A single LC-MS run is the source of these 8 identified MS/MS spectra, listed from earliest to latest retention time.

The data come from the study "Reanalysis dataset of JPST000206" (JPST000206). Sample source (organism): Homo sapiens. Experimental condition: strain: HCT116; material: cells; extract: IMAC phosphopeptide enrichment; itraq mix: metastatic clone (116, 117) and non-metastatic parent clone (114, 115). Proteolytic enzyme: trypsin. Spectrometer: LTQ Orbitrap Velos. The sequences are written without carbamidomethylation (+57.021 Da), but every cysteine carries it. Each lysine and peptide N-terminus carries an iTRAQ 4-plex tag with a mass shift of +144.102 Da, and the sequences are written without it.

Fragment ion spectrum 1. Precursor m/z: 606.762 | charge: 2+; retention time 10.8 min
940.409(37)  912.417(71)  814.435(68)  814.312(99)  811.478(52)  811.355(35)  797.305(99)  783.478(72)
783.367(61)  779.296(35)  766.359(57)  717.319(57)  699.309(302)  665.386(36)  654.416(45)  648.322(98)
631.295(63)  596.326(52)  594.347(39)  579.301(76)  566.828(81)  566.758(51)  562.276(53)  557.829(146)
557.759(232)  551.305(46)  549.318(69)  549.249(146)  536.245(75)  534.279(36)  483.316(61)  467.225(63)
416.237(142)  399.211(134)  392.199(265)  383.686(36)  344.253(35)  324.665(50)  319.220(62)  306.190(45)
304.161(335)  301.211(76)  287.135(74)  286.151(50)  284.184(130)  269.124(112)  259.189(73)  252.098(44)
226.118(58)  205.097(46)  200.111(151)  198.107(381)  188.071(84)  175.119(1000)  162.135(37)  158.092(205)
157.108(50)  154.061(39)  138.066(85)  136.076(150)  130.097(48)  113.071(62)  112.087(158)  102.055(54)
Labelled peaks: 175.119 y1, 304.161 y2, 467.225 y3, 301.211 b1, 416.237 b2, 579.301 b3, 157.108 y1-H2O, 158.092 y1-NH3, 286.151 y2-H2O, 287.135 y2-NH3, 536.245 y4-H3PO4, 699.309 y5-H3PO4, 399.211 b2-NH3, 562.276 b3-NH3, 648.322 b4-H3PO4, 324.665 b4-H3PO4 2+, 551.305 a3, 102.055 immonium E, 112.087 immonium R-NH3, 136.076 immonium Y
Peptide call: RDYS[+79.9663]YER
Estimated confidence: almost certain, 99%
Protein: Protein PRRC2A (PRRC2A, P48634); Position in protein: 1011-1017

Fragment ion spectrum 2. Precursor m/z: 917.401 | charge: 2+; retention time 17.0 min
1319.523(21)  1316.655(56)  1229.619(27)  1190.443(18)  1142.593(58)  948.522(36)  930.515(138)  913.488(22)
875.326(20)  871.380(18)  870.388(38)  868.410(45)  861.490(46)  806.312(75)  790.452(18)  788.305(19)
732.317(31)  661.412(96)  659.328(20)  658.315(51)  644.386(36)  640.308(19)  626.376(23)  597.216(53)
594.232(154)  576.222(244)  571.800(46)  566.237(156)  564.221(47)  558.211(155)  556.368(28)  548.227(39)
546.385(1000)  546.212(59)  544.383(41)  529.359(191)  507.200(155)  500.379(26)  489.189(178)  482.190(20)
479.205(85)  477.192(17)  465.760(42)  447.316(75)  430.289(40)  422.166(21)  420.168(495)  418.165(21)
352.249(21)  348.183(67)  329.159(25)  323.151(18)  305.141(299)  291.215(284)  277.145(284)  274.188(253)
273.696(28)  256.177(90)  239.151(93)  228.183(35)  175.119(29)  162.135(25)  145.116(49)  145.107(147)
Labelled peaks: 291.215 y1, 447.316 y2, 546.385 y3, 661.412 y4, 790.452 y5, 861.490 y6, 305.141 b1, 420.168 b2, 507.200 b3, 594.232 b4, 806.312 b6, 274.188 y1-NH3, 430.289 y2-NH3, 529.359 y3-NH3, 644.386 y4-NH3, 930.515 y7-H3PO4, 465.760 y7-H3PO4 2+, 1142.593 y9-H3PO4, 571.800 y9-H3PO4 2+, 1229.619 y10-H3PO4, 1316.655 y11-H3PO4, 489.189 b3-H2O, 576.222 b4-H2O, 788.305 b6-H2O, 875.326 b7-H3PO4, 1190.443 b10-H3PO4, 277.145 a1, 479.205 a3, 566.237 a4, 868.410 p-H3PO4 2+, 228.183 internal VR-CO, 256.177 internal VR, 145.107 cleaved tag
Peptide call: CDSSPDS[+79.9663]AEDVRK
Estimated confidence: almost certain, 99%

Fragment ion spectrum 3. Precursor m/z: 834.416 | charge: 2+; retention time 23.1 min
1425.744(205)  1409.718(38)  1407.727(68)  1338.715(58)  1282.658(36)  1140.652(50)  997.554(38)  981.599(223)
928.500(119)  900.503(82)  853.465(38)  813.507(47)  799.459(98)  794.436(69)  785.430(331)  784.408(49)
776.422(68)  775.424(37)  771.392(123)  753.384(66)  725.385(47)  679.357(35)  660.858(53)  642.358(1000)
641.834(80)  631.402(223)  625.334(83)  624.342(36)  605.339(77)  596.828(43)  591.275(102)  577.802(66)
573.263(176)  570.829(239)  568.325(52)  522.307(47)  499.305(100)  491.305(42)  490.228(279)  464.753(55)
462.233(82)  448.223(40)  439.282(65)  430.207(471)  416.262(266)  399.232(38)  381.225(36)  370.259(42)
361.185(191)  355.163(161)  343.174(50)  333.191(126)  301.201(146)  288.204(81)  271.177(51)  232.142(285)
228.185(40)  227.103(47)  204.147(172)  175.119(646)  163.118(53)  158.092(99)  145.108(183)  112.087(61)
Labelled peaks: 175.119 y1, 288.204 y2, 416.262 y3, 642.358 y5, 522.307 y7 2+, 1140.652 y8, 570.829 y8 2+, 232.142 b1, 361.185 b2, 158.092 y1-NH3, 271.177 y2-NH3, 399.232 y3-NH3, 624.342 y5-H2O, 625.334 y5-NH3, 753.384 y6-H2O, 605.339 y9-H3PO4 2+, 1338.715 y10-H3PO4, 343.174 b2-H2O, 430.207 b3-H3PO4, 799.459 b5-H3PO4, 928.500 b6-H3PO4, 464.753 b6-H3PO4 2+, 577.802 b8-H3PO4 2+, 1282.658 b9-H3PO4, 641.834 b9-H3PO4 2+, 204.147 a1, 333.191 a2, 785.430 p-H3PO4 2+, 227.103 internal EP, 355.163 internal PEQ, 370.259 internal PK, 499.305 internal PKE, 853.465 internal PKEPEQ, 112.087 immonium R-NH3, 145.108 cleaved tag
Peptide call: SES[+79.9663]PKEPEQLR
Estimated confidence: almost certain, 99%

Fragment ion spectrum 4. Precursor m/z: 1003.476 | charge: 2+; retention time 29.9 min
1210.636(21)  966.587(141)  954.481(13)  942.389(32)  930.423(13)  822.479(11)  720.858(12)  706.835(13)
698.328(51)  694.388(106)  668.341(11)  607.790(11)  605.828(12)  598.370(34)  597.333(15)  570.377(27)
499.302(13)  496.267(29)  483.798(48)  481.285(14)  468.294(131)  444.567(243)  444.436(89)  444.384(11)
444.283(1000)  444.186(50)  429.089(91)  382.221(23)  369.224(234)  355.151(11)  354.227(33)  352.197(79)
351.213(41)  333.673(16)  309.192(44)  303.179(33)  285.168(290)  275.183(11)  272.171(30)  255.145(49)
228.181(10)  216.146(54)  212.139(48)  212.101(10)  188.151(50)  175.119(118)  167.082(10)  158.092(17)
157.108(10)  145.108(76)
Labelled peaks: 175.119 y1, 272.171 y2, 369.224 y3, 468.294 y4, 597.333 y5, 694.388 y6, 966.587 y7, 483.798 y7 2+, 605.828 y9 2+, 216.146 b1, 157.108 y1-H2O, 158.092 y1-NH3, 255.145 y2-NH3, 351.213 y3-H2O, 352.197 y3-NH3, 285.168 b2-H3PO4, 382.221 b3-H3PO4, 496.267 b4-H3PO4, 698.328 b6-H3PO4, 942.389 b8-H3PO4, 607.790 b9-H3PO4 2+, 188.151 a1, 355.151 a2, 954.481 p-H3PO4 2+, 212.101 internal PN, 481.285 internal KPE-H2O, 499.302 internal KPE, 598.370 internal KPEV, 145.108 cleaved tag
Peptide call: AS[+79.9663]PNSDEDKPEVPPR
Estimated confidence: highly likely, 95%
Alternative assignments: ASPNS[+79.9663]DEDKPEVPPR (less likely, 5%)
Protein: ERBB receptor feedback inhibitor 1 (ERRFI1, Q9UJM3); Position in protein: 272-286

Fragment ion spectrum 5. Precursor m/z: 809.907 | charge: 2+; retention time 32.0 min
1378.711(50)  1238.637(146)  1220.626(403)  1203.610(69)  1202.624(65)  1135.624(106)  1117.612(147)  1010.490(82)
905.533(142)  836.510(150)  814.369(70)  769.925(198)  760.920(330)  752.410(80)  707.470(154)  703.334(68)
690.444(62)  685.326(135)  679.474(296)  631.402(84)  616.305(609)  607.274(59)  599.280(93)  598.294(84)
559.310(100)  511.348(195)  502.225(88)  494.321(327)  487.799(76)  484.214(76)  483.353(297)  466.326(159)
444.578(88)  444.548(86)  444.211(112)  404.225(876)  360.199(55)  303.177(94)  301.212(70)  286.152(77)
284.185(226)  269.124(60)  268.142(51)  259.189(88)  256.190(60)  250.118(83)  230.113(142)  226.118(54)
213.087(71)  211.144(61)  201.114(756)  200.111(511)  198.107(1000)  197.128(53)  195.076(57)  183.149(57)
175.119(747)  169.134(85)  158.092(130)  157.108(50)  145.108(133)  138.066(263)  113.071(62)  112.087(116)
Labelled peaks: 175.119 y1, 303.177 y2, 404.225 y3, 616.305 y5, 301.212 b1, 511.348 b3, 707.470 b5, 836.510 b6, 157.108 y1-H2O, 158.092 y1-NH3, 286.152 y2-NH3, 502.225 y4-NH3, 598.294 y5-H2O, 599.280 y5-NH3, 685.326 y6-H3PO4, 814.369 y7-H3PO4, 1010.490 y9-H3PO4, 1220.626 y11-H3PO4, 494.321 b3-NH3, 690.444 b5-NH3, 905.533 b7-H3PO4, 1117.612 b9-H3PO4, 559.310 b9-H3PO4 2+, 483.353 a3, 679.474 a5, 760.920 p-H3PO4 2+, 169.134 internal PV-CO, 183.149 internal PL-CO, 197.128 internal PV, 211.144 internal PL, 213.087 internal PD, 230.113 internal TQ, 112.087 immonium R-NH3, 145.108 cleaved tag
Peptide call: RPLPVES[+79.9663]PDTQR
Estimated confidence: almost certain, 99%
Protein: Krueppel-like factor 3 (KLF3, P57682); Position in protein: 244-255

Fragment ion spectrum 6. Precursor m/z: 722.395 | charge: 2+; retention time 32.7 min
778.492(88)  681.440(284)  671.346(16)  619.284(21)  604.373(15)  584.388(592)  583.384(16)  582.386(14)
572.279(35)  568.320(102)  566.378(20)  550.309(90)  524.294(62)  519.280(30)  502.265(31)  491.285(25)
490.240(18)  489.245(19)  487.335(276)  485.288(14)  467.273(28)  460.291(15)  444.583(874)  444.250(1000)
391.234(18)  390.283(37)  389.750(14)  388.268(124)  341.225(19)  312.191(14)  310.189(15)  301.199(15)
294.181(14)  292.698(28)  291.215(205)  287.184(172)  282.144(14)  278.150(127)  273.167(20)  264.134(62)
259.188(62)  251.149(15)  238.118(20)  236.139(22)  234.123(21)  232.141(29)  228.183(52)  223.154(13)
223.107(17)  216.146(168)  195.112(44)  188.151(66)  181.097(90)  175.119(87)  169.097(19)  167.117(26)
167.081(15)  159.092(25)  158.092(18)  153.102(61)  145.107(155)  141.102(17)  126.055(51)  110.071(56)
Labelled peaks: 291.215 y1, 390.283 y2, 487.335 y3, 584.388 y4, 681.440 y5, 341.225 y5 2+, 778.492 y6, 389.750 y6 2+, 216.146 b1, 287.184 b2, 485.288 b4, 566.378 y4-H2O, 467.273 b4-H2O, 568.320 b5-H3PO4, 188.151 a1, 259.188 a2, 294.181 internal PPV, 391.234 internal PPPV, 145.107 cleaved tag
Peptide call: AAPTT[+79.9663]PPPPVK
Estimated confidence: highly likely, 95%
Protein: NCK-interacting protein with SH3 domain (NCKIPSD, Q9NZQ3); Position in protein: 177-187

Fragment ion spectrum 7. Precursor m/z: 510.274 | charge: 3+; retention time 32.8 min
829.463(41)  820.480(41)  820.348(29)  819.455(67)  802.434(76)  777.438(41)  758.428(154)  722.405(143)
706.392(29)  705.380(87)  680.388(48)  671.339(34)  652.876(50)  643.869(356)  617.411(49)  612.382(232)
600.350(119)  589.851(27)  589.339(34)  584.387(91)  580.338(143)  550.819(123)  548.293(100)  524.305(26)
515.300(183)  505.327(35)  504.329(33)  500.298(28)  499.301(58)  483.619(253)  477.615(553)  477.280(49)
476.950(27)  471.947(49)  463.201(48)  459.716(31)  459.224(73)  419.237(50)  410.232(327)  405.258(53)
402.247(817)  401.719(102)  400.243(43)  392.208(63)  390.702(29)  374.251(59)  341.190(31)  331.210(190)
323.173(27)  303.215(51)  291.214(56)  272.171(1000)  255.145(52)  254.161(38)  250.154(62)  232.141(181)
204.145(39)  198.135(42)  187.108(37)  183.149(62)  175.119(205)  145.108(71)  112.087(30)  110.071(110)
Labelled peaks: 175.119 y1, 272.171 y2, 459.224 y7 2+, 232.141 b1, 331.210 b2, 402.247 b3, 499.301 b4, 612.382 b5, 254.161 y2-H2O, 255.145 y2-NH3, 341.190 y3-H3PO4, 722.405 y6-H3PO4, 819.455 y7-H3PO4, 410.232 y7-H3PO4 2+, 515.300 y9-H3PO4 2+, 550.819 y10-H3PO4 2+, 600.350 y11-H3PO4 2+, 580.338 b10-H3PO4 2+, 204.145 a1, 303.215 a2, 374.251 a3, 584.387 a5, 477.615 p-H3PO4 3+, 323.173 internal PPQ, 112.087 immonium R-NH3, 145.108 cleaved tag, 500.298 b4 iso1
Peptide call: SVAPLPPQRS[+79.9663]PR
Estimated confidence: almost certain, 99%
Protein: Rhotekin (RTKN, Q9BST9); Position in protein: 534-545

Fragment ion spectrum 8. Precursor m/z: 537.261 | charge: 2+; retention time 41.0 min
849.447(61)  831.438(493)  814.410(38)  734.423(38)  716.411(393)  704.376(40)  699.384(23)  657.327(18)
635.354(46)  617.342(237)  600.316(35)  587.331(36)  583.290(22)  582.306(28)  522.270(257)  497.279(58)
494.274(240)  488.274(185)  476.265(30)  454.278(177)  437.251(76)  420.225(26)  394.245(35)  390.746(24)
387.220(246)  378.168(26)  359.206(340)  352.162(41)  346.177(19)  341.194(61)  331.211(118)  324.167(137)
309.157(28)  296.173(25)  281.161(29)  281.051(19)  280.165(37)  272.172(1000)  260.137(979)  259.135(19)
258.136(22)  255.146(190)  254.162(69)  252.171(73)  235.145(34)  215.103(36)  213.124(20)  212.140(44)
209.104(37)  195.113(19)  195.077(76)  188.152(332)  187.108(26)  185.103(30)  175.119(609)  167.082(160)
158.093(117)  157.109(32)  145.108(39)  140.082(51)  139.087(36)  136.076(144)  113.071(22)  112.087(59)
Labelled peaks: 175.119 y1, 272.172 y2, 260.137 b1, 359.206 b2, 522.270 b3, 635.354 b4, 157.109 y1-H2O, 158.093 y1-NH3, 254.162 y2-H2O, 255.146 y2-NH3, 454.278 y4-H3PO4, 716.411 y6-H3PO4, 341.194 b2-H2O, 617.342 b4-H2O, 704.376 b5-H3PO4, 331.211 a2, 494.274 a3, 488.274 p-H3PO4 2+, 112.087 immonium R-NH3, 136.076 immonium Y, 145.108 cleaved tag
Peptide call: DVYLS[+79.9663]PR
Estimated confidence: almost certain, 99%